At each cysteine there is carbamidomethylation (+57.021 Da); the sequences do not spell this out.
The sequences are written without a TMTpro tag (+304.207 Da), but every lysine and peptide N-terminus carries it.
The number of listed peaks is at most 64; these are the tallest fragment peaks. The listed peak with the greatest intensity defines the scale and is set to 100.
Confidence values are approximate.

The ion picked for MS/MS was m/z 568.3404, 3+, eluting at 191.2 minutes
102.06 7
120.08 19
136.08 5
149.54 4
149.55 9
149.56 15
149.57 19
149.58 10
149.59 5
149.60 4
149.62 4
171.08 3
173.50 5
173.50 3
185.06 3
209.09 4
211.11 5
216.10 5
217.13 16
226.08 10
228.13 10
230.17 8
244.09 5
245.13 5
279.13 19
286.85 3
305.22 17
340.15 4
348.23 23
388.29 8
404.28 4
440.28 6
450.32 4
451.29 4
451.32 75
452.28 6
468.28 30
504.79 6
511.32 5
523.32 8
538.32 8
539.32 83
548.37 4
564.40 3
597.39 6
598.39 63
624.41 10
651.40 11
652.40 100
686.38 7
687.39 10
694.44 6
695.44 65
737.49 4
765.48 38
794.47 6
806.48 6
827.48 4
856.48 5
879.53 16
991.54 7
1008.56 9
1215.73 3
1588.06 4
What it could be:
1) YAILNEPFK (firm)
Modifications: only the fixed ones | Formula: C69[13C]14H129N13[15N]4O20 | Bonds covered: 8 of 8 | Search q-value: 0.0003 | Protein match: Chromodomain-helicase-DNA-binding protein 4 (Chd4, Q6PDQ2) | Location: 1761-1769 | Species: Mus musculus | Observed mass: 1701.999 Da | Order not fixed by the main ion series: none
Annotated peaks:
imm(E): 102.06
imm(F): 120.08
imm(Y): 136.08
internal NE-CO: 216.10
internal PF-CO: 217.13
internal NE-H2O: 226.08
internal LN: 228.13
internal NE: 244.09
internal PF: 245.13
tag ion: 305.22
y3^2: 348.23
a1: 440.28
y1: 451.32
b1: 468.28
a2: 511.32
b2: 539.32
y2: 598.39
a3: 624.41
b3: 652.40
y3: 695.44
a4: 737.49
b4: 765.48
y4-H2O: 806.48
b5: 879.53
b6-NH3: 991.54
b6: 1008.56

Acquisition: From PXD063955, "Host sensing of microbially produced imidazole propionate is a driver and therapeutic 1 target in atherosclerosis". The biological source of the sample is Mus musculus. Cleaved with trypsin. Mass spectrometer: Orbitrap Fusion. Fragmentation method: HCD.